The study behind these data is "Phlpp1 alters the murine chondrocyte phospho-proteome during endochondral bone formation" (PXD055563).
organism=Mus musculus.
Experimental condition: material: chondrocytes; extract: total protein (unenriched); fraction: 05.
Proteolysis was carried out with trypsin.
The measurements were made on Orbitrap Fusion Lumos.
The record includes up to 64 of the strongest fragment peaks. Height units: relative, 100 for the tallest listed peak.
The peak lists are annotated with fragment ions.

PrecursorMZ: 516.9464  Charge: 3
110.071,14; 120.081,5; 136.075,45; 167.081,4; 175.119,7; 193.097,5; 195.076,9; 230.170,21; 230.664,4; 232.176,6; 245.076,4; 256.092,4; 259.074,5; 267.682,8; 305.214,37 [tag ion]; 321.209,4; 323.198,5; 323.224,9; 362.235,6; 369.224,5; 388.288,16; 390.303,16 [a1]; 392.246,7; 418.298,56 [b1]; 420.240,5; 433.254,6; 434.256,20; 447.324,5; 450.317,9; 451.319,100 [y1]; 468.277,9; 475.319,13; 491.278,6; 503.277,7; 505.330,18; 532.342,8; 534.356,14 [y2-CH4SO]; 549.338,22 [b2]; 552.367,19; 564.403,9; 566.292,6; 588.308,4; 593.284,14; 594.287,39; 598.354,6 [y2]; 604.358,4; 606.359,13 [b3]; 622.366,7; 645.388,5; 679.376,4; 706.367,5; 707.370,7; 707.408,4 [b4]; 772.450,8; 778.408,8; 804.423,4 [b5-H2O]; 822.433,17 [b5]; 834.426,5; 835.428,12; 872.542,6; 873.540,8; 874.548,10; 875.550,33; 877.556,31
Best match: [TMTpro]-IMGTDEM[Oxidation]K[TMTpro]
ID confidence: firm, 99%
Other contenders: none
Calculated mass: 1547.8184 Da | Precursor mass error: -0.7 ppm | Bonds covered: 7 of 7 | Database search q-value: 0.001 | Neutral mass: 1547.817 Da | Residues whose order the peaks leave open: none